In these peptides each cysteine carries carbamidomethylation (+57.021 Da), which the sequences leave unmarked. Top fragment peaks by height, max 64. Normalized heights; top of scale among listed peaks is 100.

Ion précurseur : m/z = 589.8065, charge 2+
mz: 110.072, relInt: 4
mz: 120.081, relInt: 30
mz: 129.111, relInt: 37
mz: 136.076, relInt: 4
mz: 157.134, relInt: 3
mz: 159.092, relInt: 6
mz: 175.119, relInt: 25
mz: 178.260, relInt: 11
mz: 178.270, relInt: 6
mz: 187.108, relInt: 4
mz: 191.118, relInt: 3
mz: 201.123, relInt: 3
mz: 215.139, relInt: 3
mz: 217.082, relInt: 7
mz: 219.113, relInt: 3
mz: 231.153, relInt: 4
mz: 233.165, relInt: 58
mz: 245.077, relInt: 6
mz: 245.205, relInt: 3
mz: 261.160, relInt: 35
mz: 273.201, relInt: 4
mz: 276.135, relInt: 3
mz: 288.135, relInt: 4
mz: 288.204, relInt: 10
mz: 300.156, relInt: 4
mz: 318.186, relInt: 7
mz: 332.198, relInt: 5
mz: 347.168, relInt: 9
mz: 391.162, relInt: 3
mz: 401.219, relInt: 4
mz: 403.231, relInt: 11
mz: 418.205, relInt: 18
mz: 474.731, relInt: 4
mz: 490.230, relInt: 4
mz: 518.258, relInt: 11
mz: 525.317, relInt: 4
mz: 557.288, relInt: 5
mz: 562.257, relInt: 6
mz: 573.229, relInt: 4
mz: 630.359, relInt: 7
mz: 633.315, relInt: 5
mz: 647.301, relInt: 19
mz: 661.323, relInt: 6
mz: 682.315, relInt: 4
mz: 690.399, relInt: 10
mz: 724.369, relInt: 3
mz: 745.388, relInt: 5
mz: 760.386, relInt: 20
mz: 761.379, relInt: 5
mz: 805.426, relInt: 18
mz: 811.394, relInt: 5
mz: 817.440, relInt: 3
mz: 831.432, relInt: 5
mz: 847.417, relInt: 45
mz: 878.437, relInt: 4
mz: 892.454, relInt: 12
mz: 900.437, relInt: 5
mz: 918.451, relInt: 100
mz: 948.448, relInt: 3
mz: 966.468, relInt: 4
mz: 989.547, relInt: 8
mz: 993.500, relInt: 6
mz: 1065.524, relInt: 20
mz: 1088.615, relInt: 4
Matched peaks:
- imm F, 120.081
- y1, 175.119
- int FA-CO, 191.118
- int SL, 201.123
- int ED-CO, 217.082
- int FA, 219.113
- a2, 233.165
- int ED, 245.077
- b2, 261.160
- b3, 332.198
- b4-H2O, 401.219
- y3, 403.231
- y4, 518.258
- y5, 647.301
- y6, 760.386
- y7, 847.417
- y8-H2O, 900.437
- y8, 918.451
- y9, 1065.524
Match: LFASLEDLDR
Match confidence: 99%
Modifications: none; Mass error: +0.5 ppm; Share of listed intensity explained: 58%; Bonds covered: 8 of 9; Protein: Hypothetical conserved protein (RHE_PB00098, Q2K224); Species: Rhizobium etli; Observed mass: 1177.598 Da; Order not shown by the fragments: L8-D9

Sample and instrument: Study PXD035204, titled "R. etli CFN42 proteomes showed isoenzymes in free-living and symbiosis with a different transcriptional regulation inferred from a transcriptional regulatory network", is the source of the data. Organism of origin: Rhizobium etli CFN 42. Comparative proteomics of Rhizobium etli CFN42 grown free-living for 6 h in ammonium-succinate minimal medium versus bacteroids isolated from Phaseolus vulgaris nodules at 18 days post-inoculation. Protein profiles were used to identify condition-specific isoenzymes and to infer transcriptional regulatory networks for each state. Recorded for this sample: strain: CFN42; material: free-living cells; setting: free-living culture; time: 6 h growth; medium: minimal medium with ammonium chloride and succinate. Cleaved with trypsin. Fragmentation was carried out by HCD, with LTQ as the instrument.